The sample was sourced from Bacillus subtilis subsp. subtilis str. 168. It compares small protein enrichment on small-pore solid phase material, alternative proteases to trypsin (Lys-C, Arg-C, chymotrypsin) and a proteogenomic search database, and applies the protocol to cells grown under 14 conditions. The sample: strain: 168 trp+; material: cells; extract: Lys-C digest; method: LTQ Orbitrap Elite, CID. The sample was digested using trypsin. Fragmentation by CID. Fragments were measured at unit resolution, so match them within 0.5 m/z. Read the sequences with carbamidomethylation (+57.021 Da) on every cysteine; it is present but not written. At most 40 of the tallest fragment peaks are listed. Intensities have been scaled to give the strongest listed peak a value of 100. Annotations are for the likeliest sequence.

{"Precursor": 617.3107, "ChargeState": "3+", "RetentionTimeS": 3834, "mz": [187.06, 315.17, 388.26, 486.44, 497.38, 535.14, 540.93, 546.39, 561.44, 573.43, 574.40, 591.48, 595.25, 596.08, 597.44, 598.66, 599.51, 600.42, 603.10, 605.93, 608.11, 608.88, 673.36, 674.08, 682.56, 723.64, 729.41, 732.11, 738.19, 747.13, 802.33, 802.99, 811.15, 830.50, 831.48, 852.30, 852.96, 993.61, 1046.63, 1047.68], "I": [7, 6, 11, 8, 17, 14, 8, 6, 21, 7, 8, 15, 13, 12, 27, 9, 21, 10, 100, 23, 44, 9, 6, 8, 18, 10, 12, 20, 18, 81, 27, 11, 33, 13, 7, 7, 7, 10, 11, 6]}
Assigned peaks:
y3	388.26
y8	993.61
y8++	497.38
y9++	561.44
y11++	682.56
y12++	747.13
y13++	811.15
b5	729.41
b8++	546.39
b11++	732.11
b13++	852.30
y4-NH3	486.44
y11-H2O++	673.36
y12-H2O++	738.19
Best hit: (carb)-WQEEIKPHQQDLQK, 85%
PTMs: carbamylation on the N-terminus
Formula: C81H124N24O26
Theoretical neutral mass: 1848.9119 Da
Mass error: -0.9 ppm
Matched intensity: 38%
Bonds covered: 8 of 13
Species: Bacillus subtilis